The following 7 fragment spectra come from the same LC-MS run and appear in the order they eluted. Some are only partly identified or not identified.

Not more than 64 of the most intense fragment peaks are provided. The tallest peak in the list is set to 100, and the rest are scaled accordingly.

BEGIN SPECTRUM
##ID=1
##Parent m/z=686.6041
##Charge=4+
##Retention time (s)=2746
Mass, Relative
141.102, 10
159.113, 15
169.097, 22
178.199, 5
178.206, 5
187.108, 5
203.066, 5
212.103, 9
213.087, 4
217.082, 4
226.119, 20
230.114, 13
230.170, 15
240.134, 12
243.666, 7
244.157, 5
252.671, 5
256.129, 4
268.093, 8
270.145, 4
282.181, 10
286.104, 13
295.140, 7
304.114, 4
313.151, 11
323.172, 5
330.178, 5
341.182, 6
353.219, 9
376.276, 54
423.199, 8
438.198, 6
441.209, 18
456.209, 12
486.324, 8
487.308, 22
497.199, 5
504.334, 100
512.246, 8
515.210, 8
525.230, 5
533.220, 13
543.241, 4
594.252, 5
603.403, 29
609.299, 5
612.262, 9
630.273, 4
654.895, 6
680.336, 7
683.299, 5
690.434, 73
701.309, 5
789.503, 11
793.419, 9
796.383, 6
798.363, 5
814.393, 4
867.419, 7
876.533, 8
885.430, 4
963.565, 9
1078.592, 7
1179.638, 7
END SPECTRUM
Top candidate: DSTQTPAIAPQSQPAATDSSVSVQK[TMT6plex]
Conf.: 0.99
Elemental formula: C112[13C]4H192N31[15N]O44; Bonds covered: 16 of 24; Residues the ladder does not order: D1-S2, Q4-T5, P10-A16
Interpreted peaks: 376.276 [y1] | 504.334 [y2] | 252.671 [y2^2] | 603.403 [y3] | 690.434 [y4] | 789.503 [y5] | 876.533 [y6] | 963.565 [y7] | 1078.592 [y8] | 1179.638 [y9] | 203.066 [b2] | 304.114 [b3] | 533.220 [b5] | 630.273 [b6] | 701.309 [b7] | 814.393 [b8] | 885.430 [b9] | 486.324 [y2-18] | 487.308 [y2-17] | 244.157 [y2-17^2] | 286.104 [b3-18] | 515.210 [b5-18] | 612.262 [b6-18] | 683.299 [b7-18] | 796.383 [b8-18] | 867.419 [b9-18] | 141.102 [internal PA-28] | 159.113 [internal SV-28] | 169.097 [internal PA] | 187.108 [internal SV] | 212.103 [internal TQ-18] | 217.082 [internal TD] | 226.119 [internal PQ] | 230.114 [internal TQ] | 240.134 [internal PAA] | 270.145 [internal TPA] | 282.181 [internal PAI] | 295.140 [internal PQS-18] | 313.151 [internal PQS] | 341.182 [internal PAAT] | 353.219 [internal PAIA] | 441.209 [internal PQSQ] | 456.209 [internal PAATD] | 543.241 [internal PAATDS] | 609.299 [internal PQSQPA] | 230.170 [tag ion]

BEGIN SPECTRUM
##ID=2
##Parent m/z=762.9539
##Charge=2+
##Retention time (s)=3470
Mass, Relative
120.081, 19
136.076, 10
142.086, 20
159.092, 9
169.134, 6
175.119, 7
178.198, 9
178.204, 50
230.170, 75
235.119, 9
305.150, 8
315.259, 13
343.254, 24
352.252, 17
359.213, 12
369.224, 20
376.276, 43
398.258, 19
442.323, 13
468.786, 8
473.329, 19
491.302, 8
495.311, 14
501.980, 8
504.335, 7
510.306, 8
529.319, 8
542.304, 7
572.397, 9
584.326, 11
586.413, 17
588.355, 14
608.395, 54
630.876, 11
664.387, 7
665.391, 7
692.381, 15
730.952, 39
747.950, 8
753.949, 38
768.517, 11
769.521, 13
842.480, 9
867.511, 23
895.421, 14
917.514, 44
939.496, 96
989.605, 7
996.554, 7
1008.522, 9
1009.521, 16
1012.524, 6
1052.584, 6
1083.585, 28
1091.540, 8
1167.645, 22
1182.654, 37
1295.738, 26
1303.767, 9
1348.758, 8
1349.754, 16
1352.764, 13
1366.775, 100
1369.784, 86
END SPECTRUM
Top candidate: [TMT6plex]-LVSSVSDLPK[TMT6plex] and a sodium ion in place of a proton (+21.982 Da), position not fixed by the fragments
Conf.: 0.90
Interpreted peaks: 376.276 [y1] | 473.329 [y2] | 586.413 [y3] | 996.554 [y7] | 1083.585 [y8] | 1182.654 [y9] | 343.254 [b1] | 442.323 [b2] | 939.496 [b7] | 1052.584 [b8] | 315.259 [a1] | 753.949 [prec-18^2] | 230.170 [tag ion]

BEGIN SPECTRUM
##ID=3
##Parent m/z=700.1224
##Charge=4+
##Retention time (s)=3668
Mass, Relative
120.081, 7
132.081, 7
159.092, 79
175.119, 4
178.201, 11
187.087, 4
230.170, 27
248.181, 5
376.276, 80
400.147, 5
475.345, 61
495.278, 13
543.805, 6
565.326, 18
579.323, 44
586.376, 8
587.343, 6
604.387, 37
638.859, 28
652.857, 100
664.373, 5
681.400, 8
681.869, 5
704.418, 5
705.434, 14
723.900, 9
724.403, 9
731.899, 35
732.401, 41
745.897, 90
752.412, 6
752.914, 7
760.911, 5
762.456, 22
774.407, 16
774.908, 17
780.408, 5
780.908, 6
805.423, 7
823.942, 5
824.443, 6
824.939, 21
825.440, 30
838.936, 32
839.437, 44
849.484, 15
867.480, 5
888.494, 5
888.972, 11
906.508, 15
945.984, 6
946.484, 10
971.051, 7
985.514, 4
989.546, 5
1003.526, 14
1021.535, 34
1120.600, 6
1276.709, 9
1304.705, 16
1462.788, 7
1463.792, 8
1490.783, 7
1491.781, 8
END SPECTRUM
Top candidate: [TMT6plex]-TGHRPPNPAFWWVN[Deamidated]GSGTEVK[TMT6plex] as its M+1 isotope
Conf.: 0.90
Elemental formula: C123[13C]8H192N32[15N]2O34; Bonds covered: 15 of 20; Residues the ladder does not order: T1-R4, P5-N7
Interpreted peaks: 376.276 [y1] | 475.345 [y2] | 604.387 [y3] | 705.434 [y4] | 762.456 [y5] | 849.484 [y6] | 906.508 [y7] | 1021.535 [y8] | 1120.600 [y9] | 681.400 [b4] | 989.546 [b7] | 495.278 [b7^2] | 543.805 [b8^2] | 579.323 [b9^2] | 1304.705 [b10] | 652.857 [b10^2] | 1490.783 [b11] | 745.897 [b11^2] | 838.936 [b12^2] | 945.984 [b14^2] | 586.376 [y3-18] | 888.494 [y7-18] | 1003.526 [y8-18] | 664.373 [b4-17] | 1276.709 [a10] | 1462.788 [a11] | 120.081 [F immonium] | 159.092 [W immonium] | 230.170 [tag ion] | 839.437 [b12^2+i] | 946.484 [b14^2+i] | 1463.792 [a11+i] | 1491.781 [b11+i]

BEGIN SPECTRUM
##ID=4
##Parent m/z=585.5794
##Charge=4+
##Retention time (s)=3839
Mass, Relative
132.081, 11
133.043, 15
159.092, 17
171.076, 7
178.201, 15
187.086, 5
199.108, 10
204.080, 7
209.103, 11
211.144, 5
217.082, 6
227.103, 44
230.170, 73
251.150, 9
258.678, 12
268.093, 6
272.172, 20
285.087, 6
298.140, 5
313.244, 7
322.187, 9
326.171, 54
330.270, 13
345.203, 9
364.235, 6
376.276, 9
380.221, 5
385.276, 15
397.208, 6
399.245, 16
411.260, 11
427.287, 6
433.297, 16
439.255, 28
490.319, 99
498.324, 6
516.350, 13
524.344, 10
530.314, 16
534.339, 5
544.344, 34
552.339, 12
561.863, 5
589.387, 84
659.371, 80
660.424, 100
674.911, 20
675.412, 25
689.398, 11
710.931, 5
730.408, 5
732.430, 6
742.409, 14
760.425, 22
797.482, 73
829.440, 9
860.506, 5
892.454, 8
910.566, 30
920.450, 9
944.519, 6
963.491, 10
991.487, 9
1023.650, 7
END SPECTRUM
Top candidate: K[TMT6plex]WDTC[Carbamidomethyl]APEVILHAVGGK[TMT6plex]
Conf.: 0.98
Elemental formula: C100[13C]8H173N25[15N]2O28S; Bonds covered: 14 of 16; Residues the ladder does not order: K1-W2, P7-E8
Interpreted peaks: 376.276 [y1] | 433.297 [y2] | 490.319 [y3] | 589.387 [y4] | 660.424 [y5] | 797.482 [y6] | 399.245 [y6^2] | 910.566 [y7] | 1023.650 [y8] | 561.863 [y9^2] | 674.911 [y11^2] | 544.344 [b2] | 659.371 [b3] | 760.425 [b4] | 920.450 [b5] | 991.487 [b6] | 742.409 [b4-18] | 330.270 [a1] | 516.350 [a2] | 892.454 [a5] | 963.491 [a6] | 199.108 [internal PE-28] | 209.103 [internal HA] | 217.082 [internal DT] | 227.103 [internal PE] | 251.150 [internal LH] | 298.140 [internal APE] | 322.187 [internal LHA] | 326.171 [internal PEV] | 364.235 [internal ILH] | 397.208 [internal APEV] | 439.255 [internal PEVI] | 552.339 [internal PEVIL] | 689.398 [internal PEVILH] | 133.043 [C(cam) immonium] | 159.092 [W immonium] | 230.170 [tag ion] | 675.412 [y11^2+i]

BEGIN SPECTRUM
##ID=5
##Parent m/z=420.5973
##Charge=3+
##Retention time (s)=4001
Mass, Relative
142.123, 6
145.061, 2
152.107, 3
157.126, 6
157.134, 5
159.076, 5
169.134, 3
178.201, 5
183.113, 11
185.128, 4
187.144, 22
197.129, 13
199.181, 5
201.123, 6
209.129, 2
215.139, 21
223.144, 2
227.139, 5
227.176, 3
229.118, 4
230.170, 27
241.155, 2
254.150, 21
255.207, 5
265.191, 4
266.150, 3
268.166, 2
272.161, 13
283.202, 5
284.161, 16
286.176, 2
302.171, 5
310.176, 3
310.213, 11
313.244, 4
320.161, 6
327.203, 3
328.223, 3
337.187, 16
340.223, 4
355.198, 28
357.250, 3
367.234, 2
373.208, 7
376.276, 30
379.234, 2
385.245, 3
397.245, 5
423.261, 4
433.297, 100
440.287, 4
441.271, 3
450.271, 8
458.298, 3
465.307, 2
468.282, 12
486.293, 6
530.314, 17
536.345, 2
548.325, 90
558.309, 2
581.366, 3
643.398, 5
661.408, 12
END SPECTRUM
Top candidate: LTLSALLDGK[TMT6plex]
Conf.: 0.65
Other possibilities: LTLSALIDGK[TMT6plex] - 0.35
Interpreted peaks for the leading candidate: 376.276 [y1] | 433.297 [y2] | 548.325 [y3] | 661.408 [y4] | 215.139 [b2] | 328.223 [b3] | 486.293 [b5] | 530.314 [y3-18] | 266.150 [y3-17^2] | 643.398 [y4-18] | 379.234 [y5-17^2] | 197.129 [b2-18] | 310.213 [b3-18] | 397.245 [b4-18] | 468.282 [b5-18] | 581.366 [b6-18] | 187.144 [a2] | 458.298 [a5] | 157.134 [internal AL-28] | 159.076 [internal SA] | 183.113 [internal LS-18] | 185.128 [internal AL] | 199.181 [internal LL-28] | 201.123 [internal LS] | 227.176 [internal LL] | 229.118 [internal LD] | 254.150 [internal LSA-18] | 272.161 [internal LSA] | 284.161 [internal TLS-18] | 302.171 [internal TLS] | 373.208 [internal TLSA] | 385.245 [internal LSAL] | 230.170 [tag ion]

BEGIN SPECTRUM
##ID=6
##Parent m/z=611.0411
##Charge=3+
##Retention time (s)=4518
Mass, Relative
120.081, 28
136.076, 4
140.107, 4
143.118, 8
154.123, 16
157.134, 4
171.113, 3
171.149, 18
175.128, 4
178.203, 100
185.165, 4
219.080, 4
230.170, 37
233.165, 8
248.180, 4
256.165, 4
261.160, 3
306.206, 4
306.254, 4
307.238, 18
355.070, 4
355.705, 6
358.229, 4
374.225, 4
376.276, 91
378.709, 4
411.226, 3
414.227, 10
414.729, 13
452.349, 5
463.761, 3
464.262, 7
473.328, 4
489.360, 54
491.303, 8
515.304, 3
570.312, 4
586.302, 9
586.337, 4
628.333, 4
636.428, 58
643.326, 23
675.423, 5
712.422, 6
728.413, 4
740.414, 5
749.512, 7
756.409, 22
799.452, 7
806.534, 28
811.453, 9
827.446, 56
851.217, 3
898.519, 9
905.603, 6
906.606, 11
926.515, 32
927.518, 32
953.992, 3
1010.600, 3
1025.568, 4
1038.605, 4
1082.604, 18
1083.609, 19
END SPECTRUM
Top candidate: [TMT6plex]-QP[Oxidation]DGIAVVGIFLK[TMT6plex]
Conf.: 0.70
Other possibilities: something else - 0.30
Interpreted peaks: 376.276 [y1] | 489.360 [y2] | 636.428 [y3] | 749.512 [y4] | 806.534 [y5] | 905.603 [y6] | 358.229 [b1] | 586.302 [b3] | 643.326 [b4] | 756.409 [b5] | 827.446 [b6] | 926.515 [b7] | 1082.604 [b9] | 728.413 [a5] | 799.452 [a6] | 898.519 [a7] | 143.118 [internal GI-28] | 171.113 [internal GI] | 233.165 [internal IF-28] | 256.165 [internal VVG] | 261.160 [internal IF] | 120.081 [F immonium] | 230.170 [tag ion] | 927.518 [b7+i] | 1083.609 [b9+i]

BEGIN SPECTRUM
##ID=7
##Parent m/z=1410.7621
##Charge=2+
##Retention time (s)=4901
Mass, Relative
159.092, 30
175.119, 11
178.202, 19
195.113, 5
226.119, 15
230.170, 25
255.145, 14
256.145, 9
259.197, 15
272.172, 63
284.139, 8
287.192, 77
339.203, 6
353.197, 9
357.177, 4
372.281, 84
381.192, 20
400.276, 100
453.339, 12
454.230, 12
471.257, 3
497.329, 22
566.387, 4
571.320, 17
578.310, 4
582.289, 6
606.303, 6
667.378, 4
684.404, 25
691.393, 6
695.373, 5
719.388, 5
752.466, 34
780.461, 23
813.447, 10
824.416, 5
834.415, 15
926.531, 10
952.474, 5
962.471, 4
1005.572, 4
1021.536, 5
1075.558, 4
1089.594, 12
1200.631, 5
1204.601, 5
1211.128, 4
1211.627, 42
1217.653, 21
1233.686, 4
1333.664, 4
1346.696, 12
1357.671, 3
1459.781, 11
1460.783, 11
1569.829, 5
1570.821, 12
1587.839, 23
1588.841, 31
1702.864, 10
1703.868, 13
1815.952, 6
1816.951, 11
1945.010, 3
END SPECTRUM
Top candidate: [TMT6plex]-GLPPWPQLN[Deamidated]QLEQYLEIGLEPR
Conf.: 0.99
Elemental formula: C128[13C]4H203N30[15N]O37; Bonds covered: 17 of 21; Residues the ladder does not order: P4-W5, P6-Q7, G18-E20
Interpreted peaks: 175.119 [y1] | 272.172 [y2] | 571.320 [y5] | 684.404 [y6] | 813.447 [y7] | 926.531 [y8] | 1089.594 [y9] | 1217.653 [y10] | 1346.696 [y11] | 1459.781 [y12] | 1587.839 [y13] | 1702.864 [y14] | 1815.952 [y15] | 1211.128 [y20^2] | 287.192 [b1] | 400.276 [b2] | 497.329 [b3] | 780.461 [b5] | 1005.572 [b7] | 1233.686 [b9] | 255.145 [y2-17] | 667.378 [y6-17] | 1200.631 [y10-17] | 1569.829 [y13-18] | 1570.821 [y13-17] | 259.197 [a1] | 372.281 [a2] | 752.466 [a5] | 195.113 [internal PP] | 226.119 [internal PQ] | 256.145 [internal PW-28] | 284.139 [internal PW] | 339.203 [internal PQL] | 357.177 [internal QLN[Deamidated]] | 381.192 [internal PPW] | 454.230 [internal PQLN[Deamidated]] | 582.289 [internal PQLN[Deamidated]Q] | 606.303 [internal PPWPQ] | 695.373 [internal PQLN[Deamidated]QL] | 719.388 [internal PPWPQL] | 159.092 [W immonium] | 230.170 [tag ion] | 1460.783 [y12+i] | 1588.841 [y13+i] | 1703.868 [y14+i] | 1816.951 [y15+i]

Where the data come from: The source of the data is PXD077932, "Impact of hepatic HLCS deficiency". In terms of species, the sample is from Mus musculus. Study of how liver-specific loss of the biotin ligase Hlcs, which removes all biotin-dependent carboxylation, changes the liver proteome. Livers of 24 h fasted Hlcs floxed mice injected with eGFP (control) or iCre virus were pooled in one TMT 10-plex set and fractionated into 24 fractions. The sample: run type: fraction series; material: liver; genotype: Hlcs floxed; time: 24 h fasted; tmt mix: eGFP-injected control and iCre-injected Hlcs liver knockout; fraction: 9. The enzyme used for digestion was trypsin. Spectra from Orbitrap Fusion Lumos, fragmentation method HCD.